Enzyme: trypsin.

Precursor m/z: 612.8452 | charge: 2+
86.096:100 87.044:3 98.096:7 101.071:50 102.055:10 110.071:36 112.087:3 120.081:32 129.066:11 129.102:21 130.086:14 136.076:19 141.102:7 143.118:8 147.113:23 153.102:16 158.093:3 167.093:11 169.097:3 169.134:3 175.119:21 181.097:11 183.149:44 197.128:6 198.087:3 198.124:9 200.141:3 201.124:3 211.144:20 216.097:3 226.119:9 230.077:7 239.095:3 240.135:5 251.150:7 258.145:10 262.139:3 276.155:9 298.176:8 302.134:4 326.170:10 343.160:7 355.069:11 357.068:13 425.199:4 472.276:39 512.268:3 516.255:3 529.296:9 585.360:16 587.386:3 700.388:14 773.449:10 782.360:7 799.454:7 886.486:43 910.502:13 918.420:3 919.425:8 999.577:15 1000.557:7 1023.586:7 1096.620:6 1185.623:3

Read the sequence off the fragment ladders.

Converting the precursor at m/z 612.8452 (2+) to neutral mass gives 1223.676 Da.

y series | from C-terminus | start H2O + H+ (19.018):
y1 147.113: +128.095 = K
y2 276.155: +129.042 = E
y4 472.276: +196.121 = possibly P + V (order not shown)
y5 585.360: +113.084 = L/I
y6 700.388: +115.028 = D
y7 799.454: +99.066 = V
y8 886.486: +87.032 = S
y9 999.577: +113.091 = L/I
y10 1096.620: +97.043 = P
Last y ion to whole peptide (MH+): 128.06 = A with the terminal +57.02

Starting from a proton (1.007), the b series reads from the N-terminus:
b1 129.066: +128.059 = A with the terminal +57.02
b2 226.119: +97.053 = P

These singly charged ions give only part of the sequence: [Carbamidomethyl]-APLSVDL<gap 196.121>EK. Each L may be isoleucine.

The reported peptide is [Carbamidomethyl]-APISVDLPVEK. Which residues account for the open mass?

196.121: PV, 196.121 by calculation
Peptide mass: 1223.676 Da (calculated).

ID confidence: very likely, 90%
Annotation:
| m/z | ion |
|---|---|
| 147.113 | y_1 |
| 276.155 | y_2 |
| 472.276 | y_4 |
| 585.360 | y_5 |
| 700.388 | y_6 |
| 799.454 | y_7 |
| 886.486 | y_8 |
| 999.577 | y_9 |
| 1096.620 | y_10 |
| 129.066 | b_1 |
| 226.119 | b_2 |
| 129.102 | y_1-18 |
| 130.086 | y_1-17 |
| 258.145 | y_2-18 |
| 101.071 | a_1 |
| 198.124 | a_2 |
| 169.134 | internal-PV-28 |
| 183.149 | internal-PI-28 |
| 197.128 | internal-PV |
| 201.124 | internal-IS |
| 211.144 | internal-PI |
| 298.176 | internal-PIS |
| 302.134 | internal-SVD |
| 326.170 | internal-DLP |
| 512.268 | internal-PISVD |
| 86.096 | Imm-L/I |
| 102.055 | Imm-E |